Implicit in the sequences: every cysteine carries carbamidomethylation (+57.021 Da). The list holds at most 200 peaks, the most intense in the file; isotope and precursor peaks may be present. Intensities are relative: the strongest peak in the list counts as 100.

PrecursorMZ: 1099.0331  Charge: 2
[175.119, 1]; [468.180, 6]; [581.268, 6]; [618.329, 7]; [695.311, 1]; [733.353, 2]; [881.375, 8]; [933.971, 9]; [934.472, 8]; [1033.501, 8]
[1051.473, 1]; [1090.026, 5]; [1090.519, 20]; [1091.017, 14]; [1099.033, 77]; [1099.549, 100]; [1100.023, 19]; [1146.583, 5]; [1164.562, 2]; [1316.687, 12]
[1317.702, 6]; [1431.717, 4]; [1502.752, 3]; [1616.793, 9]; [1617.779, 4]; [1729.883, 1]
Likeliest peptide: NTDHLNADGIIGKDDTWGVR, 0.99
PTMs: none
Formula: C93H145N29O33
Calculated mass: 2196.0560 Da
Mass error: -2.0 ppm
Bond coverage: 11 of 19
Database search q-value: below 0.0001
Organism: Pseudomonas putida
Order not fixed by the main ion series: N1-D3, G9-I10, G12-D14, T16-V19
Interpreted peaks: 175.119 y1, 618.329 y5, 733.353 y6, 1033.501 y9, 1146.583 y10, 1316.687 y12, 1431.717 y13, 1502.752 y14, 1616.793 y15, 1729.883 y16, 933.971 y17^2, 468.180 b4, 581.268 b5, 695.311 b6, 881.375 b8, 1051.473 b10, 1164.562 b11, 1090.026 parent-18^2, 1090.519 parent-17^2, 1099.033 parent^2, 934.472 y17^2 isotope, 1091.017 parent-17^2 isotope

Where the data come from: The sample was prepared from Pseudomonas putida KT2440. Recorded for this sample: strain: PaW85 (KT2440 isogenic); material: whole cells; genotype: wild type; medium: M9 glucose + casamino acids; time: mid-log phase. The enzyme used for digestion was trypsin. Tandem mass spectra were obtained on LTQ Orbitrap XL.